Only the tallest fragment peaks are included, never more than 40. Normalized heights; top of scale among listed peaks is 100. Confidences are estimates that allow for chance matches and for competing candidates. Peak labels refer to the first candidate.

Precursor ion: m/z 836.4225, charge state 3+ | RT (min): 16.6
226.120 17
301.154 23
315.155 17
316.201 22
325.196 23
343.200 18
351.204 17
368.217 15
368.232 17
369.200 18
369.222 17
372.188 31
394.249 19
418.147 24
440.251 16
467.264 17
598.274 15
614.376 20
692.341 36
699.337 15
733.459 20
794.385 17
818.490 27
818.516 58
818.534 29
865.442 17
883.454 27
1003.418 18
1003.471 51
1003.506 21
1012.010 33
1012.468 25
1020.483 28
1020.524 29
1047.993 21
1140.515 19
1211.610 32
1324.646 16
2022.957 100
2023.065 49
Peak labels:
mz,ion
692.341,y6
1003.471,y9
1324.646,y12
2022.957,y19
1012.010,y19^2
343.200,b4
467.264,b6-18
226.120,internal APG
Peptide: LGATAAPGDSQLTLAHPVDSSWQGK [weak, 60%]; alternatively other [weak, 40%]

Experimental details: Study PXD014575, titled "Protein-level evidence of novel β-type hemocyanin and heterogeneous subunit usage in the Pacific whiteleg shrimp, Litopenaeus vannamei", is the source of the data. Sample: Penaeus vannamei. The sample: material: hemolymph. Digestion was done with trypsin. Spectra from TripleTOF 5600.